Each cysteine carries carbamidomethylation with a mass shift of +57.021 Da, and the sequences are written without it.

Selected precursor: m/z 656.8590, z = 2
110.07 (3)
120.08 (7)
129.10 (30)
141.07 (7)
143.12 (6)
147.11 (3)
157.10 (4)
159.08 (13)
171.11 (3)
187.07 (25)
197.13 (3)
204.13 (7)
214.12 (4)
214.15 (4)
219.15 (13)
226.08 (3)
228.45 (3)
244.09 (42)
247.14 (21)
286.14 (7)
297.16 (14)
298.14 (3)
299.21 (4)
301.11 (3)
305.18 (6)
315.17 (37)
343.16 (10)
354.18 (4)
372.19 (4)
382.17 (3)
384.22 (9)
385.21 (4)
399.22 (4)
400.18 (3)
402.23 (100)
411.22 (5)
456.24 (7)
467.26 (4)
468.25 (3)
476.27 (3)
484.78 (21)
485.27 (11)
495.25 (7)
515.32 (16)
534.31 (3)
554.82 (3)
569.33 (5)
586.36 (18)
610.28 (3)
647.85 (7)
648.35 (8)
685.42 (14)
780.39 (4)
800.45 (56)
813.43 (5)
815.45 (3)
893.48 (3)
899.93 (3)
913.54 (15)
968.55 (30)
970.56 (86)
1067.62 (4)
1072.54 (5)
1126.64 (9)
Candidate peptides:
1) GEGVGIDVALPTGK	0.99
PTMs: none
Chemical formula: C57H97N15O20
Calculated mass: 1311.7034 Da
Precursor mass error: +0.0 ppm
Explained intensity: 74%
Bonds covered: 12 of 13
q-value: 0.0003
Fragment annotation:
| m/z | ion |
|---|---|
| 402.23 | y4 |
| 970.56 | y10 |
| 800.45 | y8 |
| 244.09 | b3 |
| 315.17 | a4 |
| 129.10 | y1-H2O |
| 187.07 | b2 |
| 586.36 | y6 |
| 515.32 | y5 |
| 913.54 | y9 |
| 685.42 | y7 |
| 159.08 | a2 |
| 343.16 | b4 |
| 384.22 | y4-H2O |
| 1126.64 | y12 |
| 648.35 | precursor-H2O++ isotope |
| 204.13 | y2 |
| 647.85 | precursor-H2O++ |
| 495.25 | b6-H2O |
| 286.14 | internal EGV |
| 305.18 | y3 |
| 143.12 | internal GI-CO |
| 569.33 | y6-NH3 |
| 780.39 | b9-H2O |
| 372.19 | a5 |
| 399.22 | internal IDVA |
| 214.12 | internal GVG |
| 157.10 | internal GV |
| 382.17 | b5-H2O |
| 171.11 | internal GI |
| 147.11 | y1 |
| 400.18 | b5 |
| 226.08 | b3-H2O |
| 610.28 | b7-H2O |
| 893.48 | b10-H2O |
| 554.82 | y12-H2O++ |

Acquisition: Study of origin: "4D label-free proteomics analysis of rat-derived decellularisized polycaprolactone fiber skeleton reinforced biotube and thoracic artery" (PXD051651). The analysed material came from Rattus norvegicus. Sample details: material: decellularized polycaprolactone fiber reinforced biotube. Enzyme: trypsin. How were the spectra acquired? On Orbitrap Fusion, using HCD.